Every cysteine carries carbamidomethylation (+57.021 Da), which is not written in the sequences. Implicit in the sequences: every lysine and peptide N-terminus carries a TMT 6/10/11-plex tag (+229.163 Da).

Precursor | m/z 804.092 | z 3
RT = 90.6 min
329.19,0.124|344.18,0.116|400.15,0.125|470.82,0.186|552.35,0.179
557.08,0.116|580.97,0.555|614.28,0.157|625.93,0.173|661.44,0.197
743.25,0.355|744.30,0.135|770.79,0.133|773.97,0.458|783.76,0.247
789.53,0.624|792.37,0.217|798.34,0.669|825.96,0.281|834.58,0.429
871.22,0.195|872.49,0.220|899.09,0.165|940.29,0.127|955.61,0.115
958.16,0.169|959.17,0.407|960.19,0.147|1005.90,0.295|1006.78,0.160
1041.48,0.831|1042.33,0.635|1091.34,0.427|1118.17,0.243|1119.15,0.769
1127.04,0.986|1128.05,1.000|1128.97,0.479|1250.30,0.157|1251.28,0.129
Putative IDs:
#1 VATLEQSYEALCELAATRR (99%)
Formula: C100[13C]4H173N28[15N]O34S; Theoretical neutral mass: 2409.2525 Da; Explained intensity: 30%; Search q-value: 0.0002; Organism: Mus musculus; Neutral mass: 2409.254 Da
Peak labels: 1041.48 y18^2+ | 580.97 y10^2+ | 834.58 y14^2+ | 743.25 b5 | 1005.90 y17^2+ | 661.44 b10^2+ | 625.93 b9^2+ | 899.09 y15^2+ | 614.28 b4 | 744.30 b5 13C | 770.79 y13^2+ | 400.15 b2 | 329.19 b1 | 344.18 y6^2+ | 955.61 y16^2+

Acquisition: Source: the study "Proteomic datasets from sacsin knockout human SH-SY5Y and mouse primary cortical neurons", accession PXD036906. The material is from Mus musculus. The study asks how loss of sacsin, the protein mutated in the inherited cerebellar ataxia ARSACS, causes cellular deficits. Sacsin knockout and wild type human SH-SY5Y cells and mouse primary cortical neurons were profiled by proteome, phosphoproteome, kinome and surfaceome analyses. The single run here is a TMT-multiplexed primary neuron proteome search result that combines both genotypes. Enzyme: trypsin. Fragmentation type: CID. MS2 resolution: low (0.5 m/z tolerance).